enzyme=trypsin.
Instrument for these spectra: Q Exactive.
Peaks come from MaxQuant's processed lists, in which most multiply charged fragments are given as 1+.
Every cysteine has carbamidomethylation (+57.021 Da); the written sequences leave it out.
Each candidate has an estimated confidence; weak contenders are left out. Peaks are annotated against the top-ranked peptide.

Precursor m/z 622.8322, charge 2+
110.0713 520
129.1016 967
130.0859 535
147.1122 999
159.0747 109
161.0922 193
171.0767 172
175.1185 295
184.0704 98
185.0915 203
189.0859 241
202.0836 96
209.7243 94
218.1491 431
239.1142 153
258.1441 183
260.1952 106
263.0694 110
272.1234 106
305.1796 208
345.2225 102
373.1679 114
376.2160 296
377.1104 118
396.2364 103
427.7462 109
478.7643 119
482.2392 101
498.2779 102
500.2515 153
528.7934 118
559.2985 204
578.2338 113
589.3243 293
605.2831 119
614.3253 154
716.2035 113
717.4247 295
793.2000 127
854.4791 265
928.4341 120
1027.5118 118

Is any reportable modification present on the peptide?
No, there is none to report.

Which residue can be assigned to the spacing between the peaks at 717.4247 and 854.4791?
A difference of 137.0544 is observed; it matches histidine (H), residue mass 137.0589.

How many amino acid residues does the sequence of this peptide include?
Residues: 12.

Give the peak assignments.
110.0713 Imm-H; 129.1016 y1-H2O; 130.0859 y1-NH3; 147.1122 y1; 159.0747 int(AS); 161.0922 a2; 171.0767 b2-H2O; 189.0859 b2; 218.1491 y2; 239.1142 int(TH); 258.1441 int(VAS); 272.1234 b3-H2O; 305.1796 y3; 373.1679 b4-H2O; 376.2160 y4; 427.7462 y8^2; 528.7934 y10^2; 589.3243 y6; 614.3253 prec-NH3^2; 717.4247 y7; 854.4791 y8; 1027.5118 b10

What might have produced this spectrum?
- STTTHKNVASAK	confident, 99%

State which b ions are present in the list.
b2 and b10.

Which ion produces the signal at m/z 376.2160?
The annotation at m/z 376.2160 is y4, which stands for the last 4 residues (ASAK), charge 1+.

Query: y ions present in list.
y1, y2, y3, y4, y6, y7, y8 and y10.